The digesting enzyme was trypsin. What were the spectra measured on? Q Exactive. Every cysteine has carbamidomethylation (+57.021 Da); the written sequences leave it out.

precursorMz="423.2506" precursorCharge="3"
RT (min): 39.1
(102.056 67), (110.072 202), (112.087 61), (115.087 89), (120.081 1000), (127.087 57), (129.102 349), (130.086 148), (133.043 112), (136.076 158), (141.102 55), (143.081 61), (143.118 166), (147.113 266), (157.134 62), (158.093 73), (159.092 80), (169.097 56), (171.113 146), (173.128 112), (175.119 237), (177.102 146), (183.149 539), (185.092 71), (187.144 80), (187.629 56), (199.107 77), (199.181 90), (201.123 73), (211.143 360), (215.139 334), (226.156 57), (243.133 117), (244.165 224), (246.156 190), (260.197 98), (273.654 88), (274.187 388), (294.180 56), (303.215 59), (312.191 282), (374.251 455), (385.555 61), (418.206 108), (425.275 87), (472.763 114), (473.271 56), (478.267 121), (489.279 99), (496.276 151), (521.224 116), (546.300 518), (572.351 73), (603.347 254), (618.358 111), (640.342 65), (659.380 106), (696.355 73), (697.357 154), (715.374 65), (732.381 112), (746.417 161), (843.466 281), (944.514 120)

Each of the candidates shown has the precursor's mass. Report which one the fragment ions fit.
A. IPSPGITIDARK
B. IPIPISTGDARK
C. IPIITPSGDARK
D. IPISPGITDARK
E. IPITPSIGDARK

Option E. Matched fragment ions of the b and y series: 6 for A, 10 for B, 10 for C, 8 for D and 14 for E.

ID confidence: very high, 99%
Annotated peaks: 183.149 = a2, 546.300 = y5, 374.251 = y3, 211.143 = b2, 129.102 = y1-18, 312.191 = PIT internal, 843.466 = y8, 147.113 = y1, 746.417 = y7, 496.276 = PITPS internal, 130.086 = y1-17, 944.514 = y9, 472.763 = y9(2+), 659.380 = y6, 489.279 = y4, 273.654 = y5(2+), 425.275 = b4, 112.087 = imm(R-17), 385.555 = y11(3+), 303.215 = y2, 187.629 = y3(2+), 294.180 = PIT-18 internal